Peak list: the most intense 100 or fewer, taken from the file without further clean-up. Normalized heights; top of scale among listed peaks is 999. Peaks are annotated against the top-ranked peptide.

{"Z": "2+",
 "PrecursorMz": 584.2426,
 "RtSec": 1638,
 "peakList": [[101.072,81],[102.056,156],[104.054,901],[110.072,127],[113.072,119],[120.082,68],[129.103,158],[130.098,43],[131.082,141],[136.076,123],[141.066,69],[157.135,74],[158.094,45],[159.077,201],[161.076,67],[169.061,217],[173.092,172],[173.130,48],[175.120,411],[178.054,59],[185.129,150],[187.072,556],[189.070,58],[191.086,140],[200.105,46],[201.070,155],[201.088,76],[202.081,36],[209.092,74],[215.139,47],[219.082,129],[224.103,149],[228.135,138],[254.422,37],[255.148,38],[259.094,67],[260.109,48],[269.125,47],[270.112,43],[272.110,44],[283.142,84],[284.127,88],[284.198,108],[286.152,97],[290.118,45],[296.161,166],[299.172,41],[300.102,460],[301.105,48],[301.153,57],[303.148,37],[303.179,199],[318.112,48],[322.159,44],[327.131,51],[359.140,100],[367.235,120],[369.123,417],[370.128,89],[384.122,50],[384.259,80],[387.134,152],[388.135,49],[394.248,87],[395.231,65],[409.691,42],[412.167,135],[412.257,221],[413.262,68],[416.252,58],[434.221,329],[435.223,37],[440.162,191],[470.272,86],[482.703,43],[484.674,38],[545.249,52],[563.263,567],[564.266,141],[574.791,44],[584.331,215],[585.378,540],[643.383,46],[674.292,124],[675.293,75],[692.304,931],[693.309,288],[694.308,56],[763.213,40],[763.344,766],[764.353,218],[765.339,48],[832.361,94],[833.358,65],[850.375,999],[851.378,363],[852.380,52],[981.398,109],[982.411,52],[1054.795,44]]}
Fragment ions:
Q immonium: 101.07
a(1)+: 102.06
M immonium: 104.05
y(1)-NH3+: 158.09
a(2)+: 159.08
int GM-CO: 161.08
b(2)-H2O+: 169.06
int AE-CO: 173.09
y(1)+: 175.12
b(2)+: 187.07
int GM: 189.07
int MS-CO: 191.09
int MS-H2O: 201.07
int AE: 201.09
int MS: 219.08
int EE: 259.09
int MQ: 260.11
y(2)-NH3+: 286.15
a(3)+: 290.12
b(3)-H2O+: 300.10
b(3)-H2O+ M+1: 301.11
y(2)+: 303.18
b(3)+: 318.11
b(4)-H2O+: 387.13
b(4)-H2O+ M+1: 388.14
y(3)+: 434.22
y(3)+ M+1: 435.22
y(8)-NH3++: 482.70
y(4)-H2O+: 545.25
y(4)+: 563.26
y(4)+ M+1: 564.27
y(5)-H2O+: 674.29
y(5)-H2O+ M+1: 675.29
y(5)+: 692.30
y(5)+ M+1: 693.31
y(5)+ M+2: 694.31
y(6)+: 763.34
y(6)+ M+1: 764.35
y(7)-H2O+: 832.36
y(7)-H2O+ M+1: 833.36
y(7)+: 850.38
y(7)+ M+1: 851.38
y(7)+ M+2: 852.38
Peptide call: EGMSAEEMQR [secure, 99%]
Elemental formula: C44H74N14O19S2; Precursor mass error: +0.9 ppm; Explained intensity: 64%; Backbone bonds with an ion: 8 of 9; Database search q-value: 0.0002; Observed mass: 1166.471 Da; Order taken from the database: E1-G2

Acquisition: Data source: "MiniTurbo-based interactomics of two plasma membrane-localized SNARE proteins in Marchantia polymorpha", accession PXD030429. Material from Marchantia polymorpha was analysed. Streptavidin or Myc-Trap pulldown, on-bead trypsin digestion, stage-tip desalting; nanoLC C18 (EASY-nLC) coupled to Q Exactive (Plus), DDA Top10/Top15 HCD. Enzymatic digestion was performed using trypsin. Acquisition: HCD on Q Exactive.